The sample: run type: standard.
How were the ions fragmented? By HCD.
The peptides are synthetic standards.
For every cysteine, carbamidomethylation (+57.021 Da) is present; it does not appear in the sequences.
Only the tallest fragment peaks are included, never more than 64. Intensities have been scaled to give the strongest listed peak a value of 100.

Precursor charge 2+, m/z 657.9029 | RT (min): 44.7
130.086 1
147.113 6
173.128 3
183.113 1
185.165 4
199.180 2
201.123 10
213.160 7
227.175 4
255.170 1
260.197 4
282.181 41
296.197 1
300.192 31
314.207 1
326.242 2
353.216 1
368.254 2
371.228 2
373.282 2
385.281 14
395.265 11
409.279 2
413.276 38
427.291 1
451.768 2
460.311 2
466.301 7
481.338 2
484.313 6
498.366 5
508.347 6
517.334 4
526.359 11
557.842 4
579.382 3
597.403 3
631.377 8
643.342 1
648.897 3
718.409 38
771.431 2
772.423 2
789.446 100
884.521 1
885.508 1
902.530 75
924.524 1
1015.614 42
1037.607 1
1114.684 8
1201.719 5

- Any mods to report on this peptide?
  No, nothing to report.

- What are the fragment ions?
  m/z 130.086: y1-NH3+
m/z 147.113: y1+
m/z 173.128: a2+
m/z 183.113: b2-H2O+
m/z 185.165: internal-VL-CO
m/z 199.180: internal-LI-CO
m/z 201.123: b2+
m/z 213.160: internal-VL
m/z 227.175: internal-LI
m/z 260.197: y2+
m/z 282.181: b3-H2O+
m/z 296.197: internal-SLL-H2O
m/z 300.192: b3+
m/z 314.207: internal-SLL
m/z 326.242: internal-VLI
m/z 371.228: internal-GSLL
m/z 373.282: y3+
m/z 385.281: a4+
m/z 395.265: b4-H2O+
m/z 413.276: b4+
m/z 451.768: y9++
m/z 460.311: y4+
m/z 498.366: a5+
m/z 508.347: b5-H2O+
m/z 517.334: y5+
m/z 526.359: b5+
m/z 557.842: y11++
m/z 579.382: b6-H2O+
m/z 631.377: y6+
m/z 648.897: precursor-H2O++
m/z 718.409: y7+
m/z 771.431: y8-H2O+
m/z 772.423: y8-NH3+
m/z 789.446: y8+
m/z 884.521: y9-H2O+
m/z 885.508: y9-NH3+
m/z 902.530: y9+
m/z 1015.614: y10+
m/z 1037.607: b11-H2O+
m/z 1114.684: y11+
m/z 1201.719: y12+

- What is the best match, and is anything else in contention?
  LSVLIASNGSLLK (prob. 0.99)

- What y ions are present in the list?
  y1, y2, y3, y4, y5, y6, y7, y8, y9, y10, y11 and y12.

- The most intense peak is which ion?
  mz=789.446; ion=y8+; description=the last 8 residues (ASNGSLLK), charge 1+